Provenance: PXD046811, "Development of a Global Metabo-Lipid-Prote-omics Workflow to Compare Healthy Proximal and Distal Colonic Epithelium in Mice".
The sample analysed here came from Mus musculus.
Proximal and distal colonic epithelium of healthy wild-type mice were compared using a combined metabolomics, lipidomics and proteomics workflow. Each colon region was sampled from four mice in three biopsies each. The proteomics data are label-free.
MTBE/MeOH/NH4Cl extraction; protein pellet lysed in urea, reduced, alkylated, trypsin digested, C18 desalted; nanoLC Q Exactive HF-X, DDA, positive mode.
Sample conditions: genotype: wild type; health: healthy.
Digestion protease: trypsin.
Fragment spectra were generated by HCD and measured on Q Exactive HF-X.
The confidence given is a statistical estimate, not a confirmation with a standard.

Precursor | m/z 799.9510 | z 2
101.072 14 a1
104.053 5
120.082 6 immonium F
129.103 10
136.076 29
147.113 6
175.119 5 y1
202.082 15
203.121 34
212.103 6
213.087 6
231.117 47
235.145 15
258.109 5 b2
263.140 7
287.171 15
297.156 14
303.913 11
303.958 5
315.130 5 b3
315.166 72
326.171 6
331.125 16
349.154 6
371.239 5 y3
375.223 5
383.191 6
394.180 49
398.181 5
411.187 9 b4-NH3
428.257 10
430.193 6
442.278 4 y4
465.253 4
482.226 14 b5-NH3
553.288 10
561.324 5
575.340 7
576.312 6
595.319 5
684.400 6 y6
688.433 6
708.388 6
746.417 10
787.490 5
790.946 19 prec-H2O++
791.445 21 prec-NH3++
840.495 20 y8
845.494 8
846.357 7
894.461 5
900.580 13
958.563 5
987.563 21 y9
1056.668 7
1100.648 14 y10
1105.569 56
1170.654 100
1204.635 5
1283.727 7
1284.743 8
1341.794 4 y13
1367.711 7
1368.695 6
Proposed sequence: QEGLALFGVELAPVR, probability 99%
Modifications: none
Elemental formula: C73H119N19O21
Calculated mass: 1597.8828 Da
Explained intensity: 20%
Bonds covered: 9 of 14
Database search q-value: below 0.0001
Protein match: Pre-B-cell leukemia transcription factor-interacting protein 1 (Pbxip1, Q3TVI8)
Species: Mus musculus
Likely co-fragmented peptide: SDQVNGVLVLSLLDK/2 at m/z 800.45, with y1 147.113, b3 331.125, y3 375.223, b4 430.193, y5 575.340, y7 787.490, y8 900.580, y10 1056.668